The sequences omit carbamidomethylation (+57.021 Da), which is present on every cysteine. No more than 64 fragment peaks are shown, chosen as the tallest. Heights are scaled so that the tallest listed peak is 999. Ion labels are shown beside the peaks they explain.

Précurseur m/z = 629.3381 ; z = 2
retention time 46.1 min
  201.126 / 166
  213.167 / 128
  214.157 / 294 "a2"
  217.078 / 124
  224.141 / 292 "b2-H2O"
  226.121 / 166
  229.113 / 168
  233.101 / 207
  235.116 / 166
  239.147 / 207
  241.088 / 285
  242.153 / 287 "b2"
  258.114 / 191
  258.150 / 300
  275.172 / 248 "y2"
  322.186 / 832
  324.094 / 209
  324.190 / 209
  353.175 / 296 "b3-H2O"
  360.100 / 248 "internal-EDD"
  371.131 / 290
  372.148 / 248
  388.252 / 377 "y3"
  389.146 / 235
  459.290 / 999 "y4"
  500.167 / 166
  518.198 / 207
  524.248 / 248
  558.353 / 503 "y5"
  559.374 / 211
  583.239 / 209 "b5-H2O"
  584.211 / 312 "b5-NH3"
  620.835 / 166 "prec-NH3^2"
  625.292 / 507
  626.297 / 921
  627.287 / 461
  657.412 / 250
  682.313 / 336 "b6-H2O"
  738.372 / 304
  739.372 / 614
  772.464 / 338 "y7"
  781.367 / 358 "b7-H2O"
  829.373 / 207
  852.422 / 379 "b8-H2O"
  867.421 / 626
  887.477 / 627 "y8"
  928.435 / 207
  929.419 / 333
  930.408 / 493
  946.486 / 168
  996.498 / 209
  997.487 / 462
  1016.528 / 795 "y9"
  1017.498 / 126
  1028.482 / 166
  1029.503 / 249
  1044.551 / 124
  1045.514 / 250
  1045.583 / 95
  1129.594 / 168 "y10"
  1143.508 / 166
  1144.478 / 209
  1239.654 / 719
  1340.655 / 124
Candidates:
  QLEDDVVALQK [near certain]
Modified residues: none
Calculated mass: 1256.6612 Da
Precursor mass error: +0.3 ppm
Cleavages seen: 8 of 10
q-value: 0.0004
Organism: Oncorhynchus mykiss
Observed mass: 1256.662 Da

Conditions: The sample under study is from Oncorhynchus mykiss. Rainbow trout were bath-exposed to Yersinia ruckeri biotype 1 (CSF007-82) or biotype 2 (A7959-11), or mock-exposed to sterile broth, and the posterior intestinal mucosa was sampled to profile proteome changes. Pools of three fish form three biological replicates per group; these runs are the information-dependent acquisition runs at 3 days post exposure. Sample details: material: posterior intestinal mucosa; treatment: mock exposure (sterile tryptic soya broth); time: 3 days post exposure; extract: FASP tryptic digest. Proteins were proteolysed with trypsin. Mass spectrometer: TripleTOF 5600.